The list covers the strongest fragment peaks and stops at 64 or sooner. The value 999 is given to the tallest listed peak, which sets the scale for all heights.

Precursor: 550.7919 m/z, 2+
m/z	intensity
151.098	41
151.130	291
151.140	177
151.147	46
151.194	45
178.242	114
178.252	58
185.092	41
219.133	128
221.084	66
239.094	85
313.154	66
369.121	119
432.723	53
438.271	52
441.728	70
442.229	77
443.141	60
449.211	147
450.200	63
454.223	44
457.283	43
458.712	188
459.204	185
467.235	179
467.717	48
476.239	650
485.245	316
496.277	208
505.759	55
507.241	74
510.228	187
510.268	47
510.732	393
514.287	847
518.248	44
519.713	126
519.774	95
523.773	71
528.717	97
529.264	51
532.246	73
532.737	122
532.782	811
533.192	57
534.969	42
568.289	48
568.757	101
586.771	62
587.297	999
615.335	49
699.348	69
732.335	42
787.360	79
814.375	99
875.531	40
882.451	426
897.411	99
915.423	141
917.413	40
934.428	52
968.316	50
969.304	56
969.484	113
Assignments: [(219.133, "y2"), (432.723, "b8-H2O²⁺"), (441.728, "b8²⁺"), (442.229, "b8²⁺ M+1"), (476.239, "b9-H2O²⁺"), (485.245, "b9²⁺"), (496.277, "y5-H2O"), (514.287, "y5"), (587.297, "b5"), (615.335, "y6"), (882.451, "b8"), (969.484, "b9")]
Peptide: RPMTTPPTSL
P(correct): 90%
Alternative assignments: none
Chemical formula: C47H81N13O15S | Monoisotopic mass: 1099.5696 Da | Matched intensity: 42% | Backbone bonds with an ion: 4 of 9 | Species: Homo sapiens | Order not fixed by the main ion series: R1-T4, P6-T8
Looks chimeric with: SPTDKSGNFF [z=2] - b2 185.092, y2 313.154, b5 529.264, y6 699.348, b8 787.360, y7 814.375, y8 915.423, b9 934.428

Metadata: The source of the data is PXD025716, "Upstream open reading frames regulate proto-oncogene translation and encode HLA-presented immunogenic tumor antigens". The sample comes from Homo sapiens. Conditions of this sample: material: CD34-enriched hematopoietic progenitor cells from mobilized blood; clinical group: benign (no hematological malignancy); extract: HLA class I peptides (W6/32 immunoaffinity); method: nano-LC-MS/MS, Orbitrap Fusion Lumos, CID, positive. The spectra come from peptides that were not subjected to protease digestion. The fragments were produced by CID.